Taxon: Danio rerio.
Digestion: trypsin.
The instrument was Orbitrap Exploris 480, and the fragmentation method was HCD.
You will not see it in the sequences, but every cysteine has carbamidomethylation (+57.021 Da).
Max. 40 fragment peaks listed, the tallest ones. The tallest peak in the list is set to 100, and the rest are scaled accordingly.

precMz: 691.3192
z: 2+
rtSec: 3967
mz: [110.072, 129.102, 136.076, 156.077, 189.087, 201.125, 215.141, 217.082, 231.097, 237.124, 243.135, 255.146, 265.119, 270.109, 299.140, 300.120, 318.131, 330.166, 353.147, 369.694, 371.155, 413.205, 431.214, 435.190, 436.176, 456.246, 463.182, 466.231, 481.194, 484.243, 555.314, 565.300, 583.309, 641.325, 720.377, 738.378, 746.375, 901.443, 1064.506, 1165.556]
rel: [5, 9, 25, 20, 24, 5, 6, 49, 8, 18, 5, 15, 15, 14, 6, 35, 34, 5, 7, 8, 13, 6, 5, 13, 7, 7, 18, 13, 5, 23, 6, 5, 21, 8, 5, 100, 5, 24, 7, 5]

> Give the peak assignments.
156.077 -> y1 | 255.146 -> y2 | 641.325 -> y6 | 738.378 -> y7 | 369.694 -> y7(2+) | 901.443 -> y8 | 1064.506 -> y9 | 1165.556 -> y10 | 217.082 -> b2 | 318.131 -> b3 | 481.194 -> b4 | 300.120 -> b3-H2O | 463.182 -> b4-H2O | 189.087 -> a2 | 215.141 -> int(TI) | 231.097 -> int(ET) | 237.124 -> int(TY-CO) | 265.119 -> int(TY) | 270.109 -> int(PGD) | 330.166 -> int(DTI) | 371.155 -> int(PGDT) | 484.243 -> int(PGDTI) | 583.309 -> int(PGDTIV) | 110.072 -> immonium H | 136.076 -> immonium Y

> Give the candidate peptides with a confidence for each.
1. SETYYPGDTIVH, 99%

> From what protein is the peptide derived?
Sigma non-opioid intracellular receptor 1 (sigmar1, Q7ZWG9), residues 141 to 152.

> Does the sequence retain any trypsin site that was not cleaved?
None present.

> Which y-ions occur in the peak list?
y1, y2, y6, y7, y8, y9 and y10.

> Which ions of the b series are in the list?
b2, b3 and b4.